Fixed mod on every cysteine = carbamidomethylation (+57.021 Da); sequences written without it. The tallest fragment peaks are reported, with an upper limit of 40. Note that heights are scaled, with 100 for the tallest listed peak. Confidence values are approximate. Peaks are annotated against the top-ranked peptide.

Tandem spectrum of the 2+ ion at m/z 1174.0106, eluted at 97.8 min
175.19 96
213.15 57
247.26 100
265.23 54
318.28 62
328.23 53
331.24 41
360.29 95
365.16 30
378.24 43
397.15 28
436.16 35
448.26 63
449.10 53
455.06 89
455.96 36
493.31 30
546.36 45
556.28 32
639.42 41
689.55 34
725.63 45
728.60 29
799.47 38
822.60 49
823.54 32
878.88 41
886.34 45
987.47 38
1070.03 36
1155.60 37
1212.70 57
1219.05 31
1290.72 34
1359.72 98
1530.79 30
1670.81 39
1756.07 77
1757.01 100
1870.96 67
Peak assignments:
y(1)	175.19
y(4)	448.26
y(8)	822.60
y(11)	1155.60
y(12)	1212.70
y(13)	1359.72
y(15)	1530.79
y(17)	1756.07
y(18)	1870.96
b(2)	265.23
b(3)	378.24
b(6)	689.55
y(14)-H2O(2+)	728.60
b(2)-H2O	247.26
b(3)-H2O	360.29
b(7)-H2O	799.47
y(8)+i	823.54
y(17)+i	1757.01
Best hit: YTLVDPQGNFGSMDGDMAAAMR
Confidence in the match: 0.99
Modified residues: none | Calculated mass: 2346.0079 Da | Mass error: -0.5 ppm | Explained intensity: 54% | Cleavages seen: 12 of 21 | Protein: DNA gyrase subunit A (gyrA, Q9RT53) | Protein's organism: Deinococcus radiodurans | Measured neutral mass: 2346.007 Da | Residues whose order the peaks leave open: Y1-T2, G8-N9, S12-D14, G15-A18, A19-M21

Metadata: Derived from Deinococcus radiodurans R1 = ATCC 13939 = DSM 20539. Sample details: strain: R1 (ATCC 13939); material: whole-cell lysate; genotype: wild type; treatment: 8-oxoG-modified RNA bait; medium: TGY; time: harvested at OD600 0.8; extract: RNA affinity pull-down eluate. Digestion enzyme: trypsin. The fragmentation method was HCD. Fragments were measured at unit resolution, so match them within 0.5 m/z.